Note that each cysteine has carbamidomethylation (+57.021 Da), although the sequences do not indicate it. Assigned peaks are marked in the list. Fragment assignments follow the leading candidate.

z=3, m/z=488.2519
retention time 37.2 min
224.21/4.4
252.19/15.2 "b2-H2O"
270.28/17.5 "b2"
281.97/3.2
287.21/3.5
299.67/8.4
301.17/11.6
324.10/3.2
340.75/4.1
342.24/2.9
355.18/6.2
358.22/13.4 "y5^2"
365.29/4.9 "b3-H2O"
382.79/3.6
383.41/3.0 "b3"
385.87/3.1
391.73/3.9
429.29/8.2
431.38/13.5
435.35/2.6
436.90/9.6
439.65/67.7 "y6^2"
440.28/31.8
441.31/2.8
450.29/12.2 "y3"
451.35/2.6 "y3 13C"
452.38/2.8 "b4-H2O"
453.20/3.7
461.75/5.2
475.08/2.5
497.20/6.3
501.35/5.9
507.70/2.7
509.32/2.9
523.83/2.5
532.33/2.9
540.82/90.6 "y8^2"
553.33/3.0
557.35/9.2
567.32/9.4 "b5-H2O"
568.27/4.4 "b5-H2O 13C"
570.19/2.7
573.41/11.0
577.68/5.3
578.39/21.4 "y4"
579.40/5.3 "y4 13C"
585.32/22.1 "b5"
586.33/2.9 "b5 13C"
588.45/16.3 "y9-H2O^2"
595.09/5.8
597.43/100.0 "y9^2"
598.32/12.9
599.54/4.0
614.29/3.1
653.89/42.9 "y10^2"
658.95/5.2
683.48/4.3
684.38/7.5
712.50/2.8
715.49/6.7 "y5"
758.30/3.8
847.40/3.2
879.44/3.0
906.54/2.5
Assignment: [Formyl]-KIISDYHQQFR
Estimated confidence: likely
Alternative assignments: K[Formyl]IISDYHQQFR [unlikely]
The peaks do not settle the modification site.
Protein's organism: Homo sapiens

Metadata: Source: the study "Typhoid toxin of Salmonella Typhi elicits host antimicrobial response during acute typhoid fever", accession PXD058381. The material is from Homo sapiens. Protease: trypsin. MS/MS on LTQ Orbitrap Elite, fragmentation by CID. The fragment scans are low resolution (about ±0.5 m/z).